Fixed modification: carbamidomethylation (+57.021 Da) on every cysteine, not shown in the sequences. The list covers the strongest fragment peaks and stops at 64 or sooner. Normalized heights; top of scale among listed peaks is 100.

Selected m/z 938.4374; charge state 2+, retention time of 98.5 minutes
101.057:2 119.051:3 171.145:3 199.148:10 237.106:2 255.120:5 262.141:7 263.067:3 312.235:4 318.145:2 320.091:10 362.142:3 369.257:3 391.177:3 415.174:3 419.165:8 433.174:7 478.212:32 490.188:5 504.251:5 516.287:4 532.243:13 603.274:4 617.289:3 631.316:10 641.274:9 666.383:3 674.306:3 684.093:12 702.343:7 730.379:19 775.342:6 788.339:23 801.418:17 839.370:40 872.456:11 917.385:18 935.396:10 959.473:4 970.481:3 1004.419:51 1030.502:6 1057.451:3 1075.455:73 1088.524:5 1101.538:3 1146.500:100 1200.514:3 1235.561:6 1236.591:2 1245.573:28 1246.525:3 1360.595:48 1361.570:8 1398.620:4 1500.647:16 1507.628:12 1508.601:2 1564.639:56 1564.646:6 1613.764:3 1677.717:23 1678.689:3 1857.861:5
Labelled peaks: 262.141 is y2 +DK, 391.177 is y3 +E, 478.212 is y4 +S, 641.274 is y5 +Y, 788.339 is y6 +F, 917.385 is y7 +E, 1004.419 is y8 +S, 1075.455 is y9 +A, 1146.500 is y10 +A, 1245.573 is y11 +V, 1360.595 is y12 +D, 1507.628 is y13 +M(+15.99), 1564.646 is y14 +G, 1677.717 is y15 +I, 839.370 is y15++, 199.148 is b2 +VV, 516.287 is b5 +IGM(+15.99), 631.316 is b6 +D, 730.379 is b7 +V, 801.418 is b8 +A, 872.456 is b9 +A, 959.473 is b10 +S, 1088.524 is b11 +E, 1057.451 is y9-H2O, 1500.647 is y14-CH4SO, 666.383 is b7-CH4SO, 318.145 is internal IGM(+15.99), 320.091 is internal GM(+15.99)D, 433.174 is internal IGM(+15.99)D
Hits:
1. VVIGM(+15.99)DVAASEFYSEDK, confident, 99%
Modified residues: oxidation on M5
Molecular formula: C82H126N18O30S
Theoretical neutral mass: 1874.8608 Da
Error: -0.3 ppm
Explained intensity: 73%
Residues the ladder does not order: D16-K17

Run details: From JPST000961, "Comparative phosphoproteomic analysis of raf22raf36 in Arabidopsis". The sample under study is from Arabidopsis thaliana. The study examines how the Raf-like kinases Raf36 and Raf22, which act downstream of SnRK2 kinases, shape abscisic acid (ABA) signalling in Arabidopsis. Phosphoproteomes of wild-type and raf22raf36-1 double mutant plants were compared to find proteins phosphorylated downstream of these kinases. Proteins were subjected to digestion with trypsin. For these measurements the instrument was TripleTOF 5600.